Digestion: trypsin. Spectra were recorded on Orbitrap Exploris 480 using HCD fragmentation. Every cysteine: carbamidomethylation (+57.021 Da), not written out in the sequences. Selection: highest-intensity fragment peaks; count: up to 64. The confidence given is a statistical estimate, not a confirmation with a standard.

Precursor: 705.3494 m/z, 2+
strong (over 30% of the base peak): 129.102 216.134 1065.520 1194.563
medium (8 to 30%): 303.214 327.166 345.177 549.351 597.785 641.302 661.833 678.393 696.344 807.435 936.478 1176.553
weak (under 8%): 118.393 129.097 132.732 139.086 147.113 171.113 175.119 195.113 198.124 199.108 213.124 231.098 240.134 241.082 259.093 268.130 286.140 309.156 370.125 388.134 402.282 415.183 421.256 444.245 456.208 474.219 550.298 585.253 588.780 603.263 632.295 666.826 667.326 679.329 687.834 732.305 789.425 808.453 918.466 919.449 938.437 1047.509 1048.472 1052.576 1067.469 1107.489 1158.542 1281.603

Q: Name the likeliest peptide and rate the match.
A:
  SKEEEEEFVRK (confidence 99%)

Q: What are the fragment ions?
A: y1-18 (129.10) | y1 (147.11) | b2-18 (198.12) | b2-17 (199.11) | b2 (216.13) | int(EE-28) (231.10) | int(EE-18) (241.08) | int(EE) (259.09) | y2 (303.21) | b3-18 (327.17) | b3 (345.18) | int(EEE-18) (370.13) | int(EEE) (388.13) | y3 (402.28) | b4-18 (456.21) | b4 (474.22) | y4 (549.35) | b5-18 (585.25) | y9-18^2 (588.78) | y9^2 (597.79) | b5 (603.26) | b10^2 (632.30) | y10^2 (661.83) | y5 (678.39) | precursor-18^2 (696.34) | b6 (732.31) | y6-18 (789.43) | y6 (807.44) | y7-18 (918.47) | y7-17 (919.45) | y7 (936.48) | y8-18 (1047.51) | y8 (1065.52) | b9 (1107.49) | y9-18 (1176.55) | y9 (1194.56)

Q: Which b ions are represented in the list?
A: b2, b3, b4, b5, b6, b9 and b10.